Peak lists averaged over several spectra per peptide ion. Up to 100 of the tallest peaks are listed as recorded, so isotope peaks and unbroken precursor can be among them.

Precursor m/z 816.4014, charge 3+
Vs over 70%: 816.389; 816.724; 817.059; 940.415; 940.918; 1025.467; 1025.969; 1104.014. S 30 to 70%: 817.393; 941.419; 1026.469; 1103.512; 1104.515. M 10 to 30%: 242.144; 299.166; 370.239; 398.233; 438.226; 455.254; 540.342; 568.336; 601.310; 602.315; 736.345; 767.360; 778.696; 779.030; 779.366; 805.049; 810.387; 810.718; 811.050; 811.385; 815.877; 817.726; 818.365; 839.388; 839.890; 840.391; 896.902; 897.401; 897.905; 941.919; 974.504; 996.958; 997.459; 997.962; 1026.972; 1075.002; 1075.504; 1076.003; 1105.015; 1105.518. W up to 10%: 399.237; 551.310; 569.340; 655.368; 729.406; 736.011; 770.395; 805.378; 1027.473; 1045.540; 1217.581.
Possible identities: {"LQGVGISDGSSSAAGDASASKPEEVK": "99%"}
Monoisotopic mass: 2446.1823 Da; Cleavages seen: 14 of 25; Residues whose order the peaks leave open: G9-S10, S11-A14, G15-D16, S18-S20, P22-K26
Peak assignments: 242.144 b2 | 299.166 b3 | 370.239 a4 | 398.233 b4 | 399.237 b4 iso1 | 438.226 b5-NH3 | 455.254 b5 | 540.342 a6 | 551.310 b6-NH3 | 568.336 b6 | 569.340 b6 iso1 | 601.310 y5 | 602.315 y5 iso1 | 655.368 b7 | 729.406 y6 | 736.011 y24+++ | 736.345 y24+++ iso1 | 767.360 y16++ | 770.395 b8 | 778.696 y25+++ | 779.030 y25+++ iso1 | 779.366 y25+++ iso2 | 810.387 prec-H2O+++ | 810.718 prec-H2O+++ iso1 | 811.050 prec-H2O+++ iso2 | 811.385 prec-H2O+++ iso3 | 816.389 prec+++ | 816.724 prec+++ iso1 | 817.059 prec+++ iso2 | 817.393 prec+++ iso3 | 839.388 y18++ | 839.890 y18++ iso1 | 840.391 y18++ iso2 | 896.902 y19++ | 897.401 y19++ iso1 | 897.905 y19++ iso2 | 940.415 y20++ | 940.918 y20++ iso1 | 941.419 y20++ iso2 | 941.919 y20++ iso3 | 974.504 y9 | 996.958 y21++ | 997.459 y21++ iso1 | 997.962 y21++ iso2 | 1025.467 y22++ | 1025.969 y22++ iso1 | 1026.469 y22++ iso2 | 1026.972 y22++ iso3 | 1045.540 y10 | 1075.002 y23++ | 1075.504 y23++ iso1 | 1076.003 y23++ iso2 | 1103.512 y24++ | 1104.014 y24++ iso1 | 1104.515 y24++ iso2 | 1105.015 y24++ iso3 | 1217.581 y12

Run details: The sample was sourced from Zea mays. Precursors were fragmented using CID.